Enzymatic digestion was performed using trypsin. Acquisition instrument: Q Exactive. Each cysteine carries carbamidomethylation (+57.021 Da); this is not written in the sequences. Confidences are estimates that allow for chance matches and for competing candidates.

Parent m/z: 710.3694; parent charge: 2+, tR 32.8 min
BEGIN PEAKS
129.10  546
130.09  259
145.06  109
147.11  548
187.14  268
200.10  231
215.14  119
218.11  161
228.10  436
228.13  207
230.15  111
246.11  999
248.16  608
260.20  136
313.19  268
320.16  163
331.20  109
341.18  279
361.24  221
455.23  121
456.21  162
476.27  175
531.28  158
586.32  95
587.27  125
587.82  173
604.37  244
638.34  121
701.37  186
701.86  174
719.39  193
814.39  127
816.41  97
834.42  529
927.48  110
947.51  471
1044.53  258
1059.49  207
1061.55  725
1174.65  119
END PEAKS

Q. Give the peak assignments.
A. y1+ at 147.11, y2+ at 248.16, y3+ at 361.24, y4+ at 476.27, y5+ at 604.37, y6+ at 719.39, y7+ at 834.42, y8+ at 947.51, y9+ at 1061.55, y9++ at 531.28, y10++ at 587.82, y11++ at 638.34, b2+ at 145.06, b3+ at 246.11, b6+ at 586.32, b10+ at 1059.49, y1-H2O+ at 129.10, y1-NH3+ at 130.09, y2-H2O+ at 230.15, y7-H2O+ at 816.41, y9-NH3+ at 1044.53, b3-H2O+ at 228.10, b4-H2O+ at 341.18, b5-H2O+ at 455.23, b5-NH3+ at 456.21, a3+ at 218.11, precursor-NH3++ at 701.86, int(TL-CO) at 187.14, int(TL) at 215.14, int(LN) at 228.13

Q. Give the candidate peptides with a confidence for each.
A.
1. SGTLNLDDKDITK (0.99)

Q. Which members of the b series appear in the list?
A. b2, b3, b6 and b10.